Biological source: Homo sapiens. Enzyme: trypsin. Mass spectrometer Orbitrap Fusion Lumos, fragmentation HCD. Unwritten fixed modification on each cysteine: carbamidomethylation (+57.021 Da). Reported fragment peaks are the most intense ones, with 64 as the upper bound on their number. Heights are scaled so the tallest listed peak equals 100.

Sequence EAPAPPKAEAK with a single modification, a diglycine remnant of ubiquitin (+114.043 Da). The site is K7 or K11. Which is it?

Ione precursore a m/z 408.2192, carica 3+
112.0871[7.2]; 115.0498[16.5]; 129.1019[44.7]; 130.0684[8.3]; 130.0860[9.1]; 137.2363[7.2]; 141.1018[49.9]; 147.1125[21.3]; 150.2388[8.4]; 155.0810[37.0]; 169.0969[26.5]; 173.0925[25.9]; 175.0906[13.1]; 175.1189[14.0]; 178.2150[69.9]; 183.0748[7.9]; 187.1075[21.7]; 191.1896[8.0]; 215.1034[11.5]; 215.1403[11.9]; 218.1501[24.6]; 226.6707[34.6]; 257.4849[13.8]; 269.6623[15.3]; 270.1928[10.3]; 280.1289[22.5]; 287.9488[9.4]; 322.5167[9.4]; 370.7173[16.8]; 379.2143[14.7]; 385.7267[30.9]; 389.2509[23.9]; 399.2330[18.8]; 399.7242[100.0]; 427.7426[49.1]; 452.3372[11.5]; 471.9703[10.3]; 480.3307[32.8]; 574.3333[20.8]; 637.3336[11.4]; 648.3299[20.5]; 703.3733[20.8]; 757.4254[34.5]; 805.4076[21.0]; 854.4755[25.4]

With the modification at K7, the peptide reads EAPAPPK(+114.04)AEAK. Putting the modification on K7 matches y1 at 147.1125, y2 at 218.1501 and b7 at 805.4076; putting it on K11 does not.

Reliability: almost certain, 99%
Matched peaks:
y1-H2O 129.10
y1-NH3 130.09
y1 147.11
a2 173.09
b2-H2O 183.07
y2 218.15
b3-H2O 280.13
y6++ 379.21
y7++ 427.74
internal PPK(+114.04)AE 637.33
y6 757.43
b7 805.41
y7 854.48